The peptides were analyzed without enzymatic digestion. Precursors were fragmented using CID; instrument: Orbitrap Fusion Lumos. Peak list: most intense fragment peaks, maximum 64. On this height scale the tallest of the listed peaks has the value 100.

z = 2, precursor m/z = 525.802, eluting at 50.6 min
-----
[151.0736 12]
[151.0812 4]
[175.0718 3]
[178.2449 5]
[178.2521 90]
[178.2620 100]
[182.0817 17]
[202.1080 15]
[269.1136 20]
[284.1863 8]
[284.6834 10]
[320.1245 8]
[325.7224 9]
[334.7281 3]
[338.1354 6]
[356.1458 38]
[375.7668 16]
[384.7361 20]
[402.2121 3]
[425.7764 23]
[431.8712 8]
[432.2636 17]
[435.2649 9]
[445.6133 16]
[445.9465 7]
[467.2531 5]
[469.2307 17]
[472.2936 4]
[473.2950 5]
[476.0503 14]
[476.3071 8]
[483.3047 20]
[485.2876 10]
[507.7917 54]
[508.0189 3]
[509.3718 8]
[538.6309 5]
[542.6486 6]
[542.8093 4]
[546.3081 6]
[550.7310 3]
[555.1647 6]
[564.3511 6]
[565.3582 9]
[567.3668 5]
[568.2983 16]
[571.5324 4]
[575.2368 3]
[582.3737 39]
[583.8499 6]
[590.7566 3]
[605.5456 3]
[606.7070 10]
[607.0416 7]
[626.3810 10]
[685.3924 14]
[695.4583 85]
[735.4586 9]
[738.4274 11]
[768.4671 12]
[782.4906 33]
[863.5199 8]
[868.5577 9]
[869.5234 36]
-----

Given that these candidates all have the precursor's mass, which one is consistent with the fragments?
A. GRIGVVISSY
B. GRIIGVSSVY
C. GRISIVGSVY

Final answer: A, GRIGVVISSY. Matched b and y ions by option: 11 for A, 3 for B and 3 for C.

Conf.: very high
Fragment matches: 182.0817 (y1); 269.1136 (y2); 338.1354 (y3-H2O); 356.1458 (y3); 435.2649 (b9 2+); 469.2307 (y4); 483.3047 (b5); 568.2983 (y5); 582.3737 (b6); 695.4583 (b7); 782.4906 (b8); 869.5234 (b9)